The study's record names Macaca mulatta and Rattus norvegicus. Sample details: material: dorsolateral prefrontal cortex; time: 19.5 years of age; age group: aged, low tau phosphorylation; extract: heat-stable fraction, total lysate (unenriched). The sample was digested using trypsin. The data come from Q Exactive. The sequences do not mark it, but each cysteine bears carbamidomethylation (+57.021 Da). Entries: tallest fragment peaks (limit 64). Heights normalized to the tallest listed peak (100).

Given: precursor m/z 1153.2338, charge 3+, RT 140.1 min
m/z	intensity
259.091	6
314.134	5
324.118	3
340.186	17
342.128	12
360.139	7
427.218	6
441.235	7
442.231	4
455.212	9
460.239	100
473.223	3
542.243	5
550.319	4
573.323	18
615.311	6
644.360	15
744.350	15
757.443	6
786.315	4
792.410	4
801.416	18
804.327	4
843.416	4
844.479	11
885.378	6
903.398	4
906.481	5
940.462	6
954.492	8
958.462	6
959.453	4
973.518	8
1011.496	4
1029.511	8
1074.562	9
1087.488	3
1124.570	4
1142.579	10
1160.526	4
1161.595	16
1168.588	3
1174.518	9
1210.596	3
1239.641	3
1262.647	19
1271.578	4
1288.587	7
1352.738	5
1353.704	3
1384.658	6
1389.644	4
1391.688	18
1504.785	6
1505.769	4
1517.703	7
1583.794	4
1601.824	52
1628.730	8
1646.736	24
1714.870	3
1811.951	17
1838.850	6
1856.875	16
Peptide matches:
  EETLSEDVKEGATGAEPLPLETSTESLALPESK (prob. 0.99)
Calculated mass: 3456.6883 Da
Precursor mass error: -2.5 ppm
Explained intensity: 80%
Cleavages seen: 22 of 32
Protein match: Ankyrin-2 (EGK_16033, G7MRU2)
Location: 3121-3153
Organism: Macaca mulatta
Precursor neutral mass: 3456.680 Da
Ion assignments: 460.239 [y_4], 1601.824 [y_15], 1646.736 [b_16], 1262.647 [y_12], 1391.688 [y_13], 801.416 [y_15++], 573.323 [y_5], 1811.951 [y_17], 340.186 [internal EPL], 1856.875 [b_18], 1161.595 [y_11], 644.360 [y_6], 342.128 [b_3-H2O], 844.479 [y_8], 1074.562 [y_10], 455.212 [b_4-H2O], 973.518 [y_9], 1628.730 [b_16-H2O], 360.139 [b_3], 441.235 [internal PLET], 1517.703 [b_15], 1288.587 [b_12], 757.443 [y_7], 1504.785 [y_14], 885.378 [b_8-H2O], 1838.850 [b_18-H2O], 427.218 [internal LPES], 259.091 [b_2], 314.134 [internal PES], 542.243 [b_5-H2O], 906.481 [y_17++], 1389.644 [b_13], 442.231 [y_4-H2O], 1160.526 [b_10], 804.327 [b_7], 792.410 [y_15-H2O++], 786.315 [b_7-H2O], 1583.794 [y_15-H2O], 550.319 [internal PLPLE], 903.398 [b_8], 473.223 [b_4]